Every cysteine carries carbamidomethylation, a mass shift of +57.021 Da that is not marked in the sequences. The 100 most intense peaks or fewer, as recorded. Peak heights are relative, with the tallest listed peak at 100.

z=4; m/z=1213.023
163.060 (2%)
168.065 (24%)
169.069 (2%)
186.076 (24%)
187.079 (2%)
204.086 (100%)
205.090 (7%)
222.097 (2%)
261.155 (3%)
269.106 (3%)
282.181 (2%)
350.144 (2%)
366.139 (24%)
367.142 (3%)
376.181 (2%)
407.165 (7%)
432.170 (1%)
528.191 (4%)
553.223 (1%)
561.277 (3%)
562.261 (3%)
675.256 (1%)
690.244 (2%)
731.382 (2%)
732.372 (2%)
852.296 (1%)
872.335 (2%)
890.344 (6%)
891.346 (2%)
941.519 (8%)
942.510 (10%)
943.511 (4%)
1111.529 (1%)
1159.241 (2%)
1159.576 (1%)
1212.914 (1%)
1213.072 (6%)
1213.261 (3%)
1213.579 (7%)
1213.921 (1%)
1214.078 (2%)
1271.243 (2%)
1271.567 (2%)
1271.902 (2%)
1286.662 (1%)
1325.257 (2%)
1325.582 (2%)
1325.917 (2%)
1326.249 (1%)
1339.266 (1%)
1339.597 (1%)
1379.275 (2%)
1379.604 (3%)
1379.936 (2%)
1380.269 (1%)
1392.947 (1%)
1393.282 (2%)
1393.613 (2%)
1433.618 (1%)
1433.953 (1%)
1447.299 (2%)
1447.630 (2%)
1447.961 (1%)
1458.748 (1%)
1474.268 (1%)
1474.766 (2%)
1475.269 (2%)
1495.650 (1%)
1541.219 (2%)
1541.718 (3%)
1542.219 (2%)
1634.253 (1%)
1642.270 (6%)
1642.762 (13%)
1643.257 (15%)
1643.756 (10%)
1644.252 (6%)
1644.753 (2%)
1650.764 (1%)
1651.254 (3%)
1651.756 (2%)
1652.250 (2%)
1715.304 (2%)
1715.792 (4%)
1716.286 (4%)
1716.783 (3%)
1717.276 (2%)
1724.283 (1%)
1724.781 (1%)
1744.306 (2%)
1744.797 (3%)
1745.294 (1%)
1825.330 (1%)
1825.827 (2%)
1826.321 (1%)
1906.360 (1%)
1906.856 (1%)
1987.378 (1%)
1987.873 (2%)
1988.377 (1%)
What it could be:
#1 MHYDQSQPPYYN[+1768.6395]VTAMNVPIAVWNGGK: fairly high, 90%
Share of listed intensity explained: 65%
Bonds covered: 8 of 26
Precursor neutral mass: 4848.063 Da
Peak identities: 204.09 is HexNAc, 366.14 is HexHexNAc, 168.07 is HexNAc-2H2O, 186.08 is HexNAc-H2O, 1643.26 is Y1^2 M+2, 1642.76 is Y1^2 M+1, 1643.76 is Y1^2 M+3, 941.52 is y9, 205.09 is HexNAc M+1, 890.34 is b7, 1642.27 is Y1^2, 528.19 is Hex2HexNAc, 1715.79 is Y1+Fuc^2 M+1, 1716.29 is Y1+Fuc^2 M+2, 367.14 is HexHexNAc M+1, 1716.78 is Y1+Fuc^2 M+3, 561.28 is y5, 261.16 is y3, 269.11 is b2, 891.35 is b7 M+1, 872.34 is b7-18, 169.07 is HexNAc-2H2O M+1, 731.38 is y7, 282.18 is internal PIA, 187.08 is HexNAc-H2O M+1, 1715.30 is Y1+Fuc^2, 432.17 is b3, 675.26 is b5

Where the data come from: Proteins were digested with trypsin. The spectra were recorded with HCD fragmentation.